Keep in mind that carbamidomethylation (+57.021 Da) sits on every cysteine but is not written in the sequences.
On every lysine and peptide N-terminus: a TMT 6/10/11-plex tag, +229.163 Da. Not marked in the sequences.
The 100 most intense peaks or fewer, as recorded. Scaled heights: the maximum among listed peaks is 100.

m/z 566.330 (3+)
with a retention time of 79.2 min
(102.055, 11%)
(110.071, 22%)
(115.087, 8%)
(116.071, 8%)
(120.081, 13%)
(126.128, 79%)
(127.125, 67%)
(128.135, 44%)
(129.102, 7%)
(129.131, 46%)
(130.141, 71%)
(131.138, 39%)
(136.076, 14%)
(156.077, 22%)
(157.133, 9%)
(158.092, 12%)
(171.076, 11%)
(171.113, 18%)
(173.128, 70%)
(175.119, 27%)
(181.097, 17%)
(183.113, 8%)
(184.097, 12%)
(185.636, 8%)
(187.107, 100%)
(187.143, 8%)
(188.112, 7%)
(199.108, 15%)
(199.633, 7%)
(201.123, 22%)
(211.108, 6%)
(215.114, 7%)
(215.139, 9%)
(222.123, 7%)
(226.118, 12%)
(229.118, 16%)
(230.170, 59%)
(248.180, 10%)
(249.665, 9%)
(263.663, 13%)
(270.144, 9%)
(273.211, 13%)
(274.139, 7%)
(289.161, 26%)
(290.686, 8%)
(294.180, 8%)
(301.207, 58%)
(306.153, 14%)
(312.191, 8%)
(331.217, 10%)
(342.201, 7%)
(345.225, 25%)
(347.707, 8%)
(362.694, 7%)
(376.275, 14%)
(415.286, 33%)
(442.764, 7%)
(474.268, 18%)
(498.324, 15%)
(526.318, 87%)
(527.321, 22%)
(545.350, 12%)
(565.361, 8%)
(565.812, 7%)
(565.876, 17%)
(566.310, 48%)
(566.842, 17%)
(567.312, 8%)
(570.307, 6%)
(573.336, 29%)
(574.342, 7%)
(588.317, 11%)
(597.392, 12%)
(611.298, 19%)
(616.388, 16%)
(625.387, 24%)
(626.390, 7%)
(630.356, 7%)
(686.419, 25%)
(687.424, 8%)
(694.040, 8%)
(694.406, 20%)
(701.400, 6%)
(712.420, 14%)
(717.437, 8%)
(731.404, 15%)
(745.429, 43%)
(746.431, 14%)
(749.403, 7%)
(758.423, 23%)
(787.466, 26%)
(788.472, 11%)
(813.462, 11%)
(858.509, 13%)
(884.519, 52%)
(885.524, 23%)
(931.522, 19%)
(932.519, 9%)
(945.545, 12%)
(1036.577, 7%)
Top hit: APQVSTPTLVEIGR
Confidence: very high, 99%
Formula: C72[13C]4H130N19[15N]O23; Monoisotopic mass: 1695.9722 Da; Share of listed intensity explained: 50%; Bonds covered: 11 of 13; Protein: Albumin (ALB, P35747); Protein's organism: Equus caballus; Residues whose order the peaks leave open: P2-Q3, I12-G13
Fragment matches:
  102.06 imm E
  126.13 reporter ion
  127.13 reporter ion
  128.14 reporter ion
  129.13 reporter ion
  130.14 reporter ion
  131.14 reporter ion
  158.09 y1-NH3
  175.12 y1
  215.11 y2-NH3
  230.17 tag ion
  273.21 a1
  294.18 internal PTL-H2O
  301.21 b1
  312.19 internal PTL
  342.20 internal LVE
  345.23 y3
  442.76 y8(2+)
  474.27 y4
  498.32 a3
  526.32 b3
  527.32 b3 M+1
  573.34 y5
  574.34 y5 M+1
  597.39 a4
  625.39 b4
  626.39 b4 M+1
  686.42 y6
  687.42 y6 M+1
  694.41 b5-H2O
  712.42 b5
  787.47 y7
  788.47 y7 M+1
  813.46 b6
  884.52 y8
  885.52 y8 M+1

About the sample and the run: The origin of the sample is Equus caballus. The sample: material: saliva; mixed conditions: acute abdominal disease and healthy horses with pooled internal standard. The protease used was trypsin. The instrument was Q Exactive Plus.